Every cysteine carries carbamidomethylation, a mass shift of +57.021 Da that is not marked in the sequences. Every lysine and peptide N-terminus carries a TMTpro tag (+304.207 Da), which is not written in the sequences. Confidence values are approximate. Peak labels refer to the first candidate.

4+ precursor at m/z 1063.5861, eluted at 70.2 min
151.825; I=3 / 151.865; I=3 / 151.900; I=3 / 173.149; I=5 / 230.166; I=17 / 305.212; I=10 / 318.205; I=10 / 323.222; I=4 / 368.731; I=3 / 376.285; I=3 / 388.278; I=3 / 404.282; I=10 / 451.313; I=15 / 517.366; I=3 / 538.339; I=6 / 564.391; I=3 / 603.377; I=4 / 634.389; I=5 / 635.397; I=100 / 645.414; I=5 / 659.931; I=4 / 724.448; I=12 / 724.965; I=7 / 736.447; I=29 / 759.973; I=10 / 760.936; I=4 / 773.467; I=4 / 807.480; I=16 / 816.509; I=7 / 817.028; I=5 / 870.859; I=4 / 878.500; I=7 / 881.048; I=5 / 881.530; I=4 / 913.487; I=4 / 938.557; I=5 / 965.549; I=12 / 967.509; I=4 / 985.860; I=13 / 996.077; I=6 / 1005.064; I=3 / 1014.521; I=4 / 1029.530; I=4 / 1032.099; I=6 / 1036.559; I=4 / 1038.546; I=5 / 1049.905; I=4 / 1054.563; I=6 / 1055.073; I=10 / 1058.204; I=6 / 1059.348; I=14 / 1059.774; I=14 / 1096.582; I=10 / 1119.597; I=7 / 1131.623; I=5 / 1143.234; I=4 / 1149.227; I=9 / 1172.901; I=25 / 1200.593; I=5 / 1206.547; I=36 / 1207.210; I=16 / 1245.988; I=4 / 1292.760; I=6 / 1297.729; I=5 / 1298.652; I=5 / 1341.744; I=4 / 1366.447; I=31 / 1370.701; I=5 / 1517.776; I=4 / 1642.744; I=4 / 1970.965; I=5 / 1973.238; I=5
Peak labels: 451.31 y1 +K | 538.34 y2 +S | 635.40 y3 +P | 318.21 y3++ | 736.45 y4 +T | 368.73 y4++ | 807.48 y5 +A | 965.55 y7 +SA | 404.28 b1 +V | 517.37 b2 +L | 645.41 b3 +Q | 773.47 b4 +Q | 659.93 b6++ +KL | 724.45 b7++ +E | 759.97 b8++ +A | 816.51 b9++ +I | 881.05 b10++ +E | 938.56 b11++ +D | 996.08 b12++ +D | 1029.53 y15-NH3++ | 376.29 a1 | 1059.35 precursor-NH3++++ | 305.21 cleaved tag
Best candidate: VLQQKLEAIEDDSVKETDSSSASAATPSK (0.99)
PTMs: only the fixed ones
Calculated monoisotopic mass: 4250.3276 Da
Share of listed intensity explained: 45%
Cleavages seen: 17 of 28
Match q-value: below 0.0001
Protein match: Ubiquitin carboxyl-terminal hydrolase 14 (USP14, P54578)
Residues: 210-238
Taxon: Homo sapiens
Observed mass: 4250.315 Da

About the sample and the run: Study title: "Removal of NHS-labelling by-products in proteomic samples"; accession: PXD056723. The study's record names Homo sapiens and Bos taurus. Sample conditions: strain: Expi293; material: cell line tryptic peptides; treatment: Tris quench. The enzyme used for digestion was trypsin. Spectra from Orbitrap Ascend, fragmentation method HCD.